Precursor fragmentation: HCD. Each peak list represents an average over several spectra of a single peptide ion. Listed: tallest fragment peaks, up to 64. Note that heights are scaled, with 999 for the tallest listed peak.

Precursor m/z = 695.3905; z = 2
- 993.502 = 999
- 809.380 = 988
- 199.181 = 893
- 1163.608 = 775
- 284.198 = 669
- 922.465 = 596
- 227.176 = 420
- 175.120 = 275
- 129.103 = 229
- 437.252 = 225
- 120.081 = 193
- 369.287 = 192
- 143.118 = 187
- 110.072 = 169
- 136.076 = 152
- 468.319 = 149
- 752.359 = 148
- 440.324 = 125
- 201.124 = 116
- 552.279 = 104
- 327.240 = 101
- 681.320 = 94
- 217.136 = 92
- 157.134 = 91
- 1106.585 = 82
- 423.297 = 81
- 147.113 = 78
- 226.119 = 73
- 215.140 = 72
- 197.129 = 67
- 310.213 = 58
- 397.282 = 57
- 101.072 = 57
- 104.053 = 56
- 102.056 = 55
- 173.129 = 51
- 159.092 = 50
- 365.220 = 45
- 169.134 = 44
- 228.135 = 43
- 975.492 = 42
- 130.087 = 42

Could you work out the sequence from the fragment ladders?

A precursor at m/z 695.3905 with charge 2+ means a neutral mass of 1388.766 Da.

y series read C-terminus first; origin at water plus a proton (19.018):
y1 175.120: +156.102 = R
y3 437.252: +262.132 = maybe V + Y; order not shown
y4 552.279: +115.027 = D
y5 681.320: +129.041 = E
y6 752.359: +71.039 = A
y7 809.380: +57.021 = G
y8 922.465: +113.085 = L/I
y9 993.502: +71.037 = A
y10 1106.585: +113.083 = L/I
y11 1163.608: +57.023 = G
Whole peptide (MH+) minus the last y ion: 226.17 = tentatively L/I + L/I

b series, reading in from the N-terminus, initial value a proton (1.007):
b2 227.176: +226.169 = tentatively L/I + L/I
b3 284.198: +57.022 = G
b4 397.282: +113.084 = L/I
b5 468.319: +71.037 = A

What the steps support is [226.169]GLALGAED[262.132]R; they leave the rest open. Read L as L or I.

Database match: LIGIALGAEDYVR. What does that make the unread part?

226.169 Da is LI, whose residues add up to 226.168.
262.132 Da is YV, whose residues add up to 262.132.
Whole peptide: calculated 1388.766 Da, measured 1388.766.

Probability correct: 0.99
Ion assignments: imm. E (102.056), imm. Y (136.076), y1 (175.120), a2 (199.181), b2 (227.176), b3 (284.198), a4 (369.287), b4 (397.282), y3 (437.252), a5 (440.324), b5 (468.319), y4 (552.279), y5 (681.320), y6 (752.359), y7 (809.380), y8 (922.465), y9-H2O (975.492), y9 (993.502), y10 (1106.585), y11 (1163.608)